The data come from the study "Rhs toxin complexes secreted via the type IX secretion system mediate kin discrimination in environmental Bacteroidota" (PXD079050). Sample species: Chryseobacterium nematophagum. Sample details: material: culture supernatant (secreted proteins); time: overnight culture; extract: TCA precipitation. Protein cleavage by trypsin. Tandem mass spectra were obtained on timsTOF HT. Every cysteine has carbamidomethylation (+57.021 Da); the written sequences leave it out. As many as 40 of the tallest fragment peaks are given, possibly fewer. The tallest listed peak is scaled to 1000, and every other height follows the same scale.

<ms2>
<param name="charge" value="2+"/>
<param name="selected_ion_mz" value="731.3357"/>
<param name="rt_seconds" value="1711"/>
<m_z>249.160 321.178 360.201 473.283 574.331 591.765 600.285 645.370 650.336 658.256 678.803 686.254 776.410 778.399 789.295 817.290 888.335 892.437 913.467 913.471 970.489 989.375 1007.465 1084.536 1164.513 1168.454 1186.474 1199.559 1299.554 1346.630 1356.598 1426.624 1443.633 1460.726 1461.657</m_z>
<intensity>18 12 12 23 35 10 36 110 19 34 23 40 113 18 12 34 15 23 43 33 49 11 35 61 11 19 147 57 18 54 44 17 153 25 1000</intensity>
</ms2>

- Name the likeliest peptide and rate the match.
  DFDNGHMATINAR (99%)

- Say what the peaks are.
  360.201 -> y3, 473.283 -> y4, 574.331 -> y5, 591.765 -> y11-17(2+), 600.285 -> y11(2+), 645.370 -> y6, 658.256 -> a6, 686.254 -> b6, 776.410 -> y7, 789.295 -> a7, 817.290 -> b7, 888.335 -> b8, 913.467 -> y8, 970.489 -> y9, 989.375 -> b9, 1084.536 -> y10, 1199.559 -> y11, 1346.630 -> y12, 1461.657 -> precursor

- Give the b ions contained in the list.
  b6, b7, b8 and b9.

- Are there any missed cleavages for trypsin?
  No missed cleavages.

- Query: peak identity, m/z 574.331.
  m/z 574.331 represents y5, namely the last 5 residues (TINAR), charge 1+.